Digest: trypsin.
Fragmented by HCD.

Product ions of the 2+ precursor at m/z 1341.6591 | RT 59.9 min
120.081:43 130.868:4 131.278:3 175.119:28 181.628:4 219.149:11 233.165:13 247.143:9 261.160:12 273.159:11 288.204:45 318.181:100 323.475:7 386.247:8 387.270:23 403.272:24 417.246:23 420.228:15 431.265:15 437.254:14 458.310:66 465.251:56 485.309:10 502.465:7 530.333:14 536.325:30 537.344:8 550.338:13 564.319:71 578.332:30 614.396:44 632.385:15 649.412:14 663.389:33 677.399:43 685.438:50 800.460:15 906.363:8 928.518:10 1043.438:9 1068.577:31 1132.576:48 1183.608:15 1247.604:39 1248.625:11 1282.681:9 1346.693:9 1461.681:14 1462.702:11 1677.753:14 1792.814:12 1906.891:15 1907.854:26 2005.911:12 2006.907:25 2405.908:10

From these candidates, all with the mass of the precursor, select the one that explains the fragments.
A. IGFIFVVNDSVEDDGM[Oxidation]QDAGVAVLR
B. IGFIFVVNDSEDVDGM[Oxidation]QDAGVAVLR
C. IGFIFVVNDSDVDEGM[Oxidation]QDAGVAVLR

Final answer: B, IGFIFVVNDSEDVDGM[Oxidation]QDAGVAVLR. Matched b and y fragment ions: 17 for A, 19 for B and 16 for C.

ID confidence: 99%
Ions assigned:
  120.081 Imm-F
  175.119 y1
  219.149 int. FV-CO
  233.165 int. FI-CO
  247.143 int. FV
  261.160 int. FI
  288.204 y2
  318.181 b3
  387.270 y3
  403.272 a4
  431.265 b4
  458.310 y4
  465.251 int. GFIF
  550.338 a5
  578.332 b5
  614.396 y6
  677.399 b6
  685.438 y7
  800.460 y8
  928.518 y9
  1068.577 y11-CH4SO
  1132.576 y11
  1183.608 y12-CH4SO
  1247.604 y12
  1282.681 y13-CH4SO
  1346.693 y13
  1461.681 y14
  1677.753 y16
  1792.814 y17
  2005.911 y19
  2006.907 y19 M+1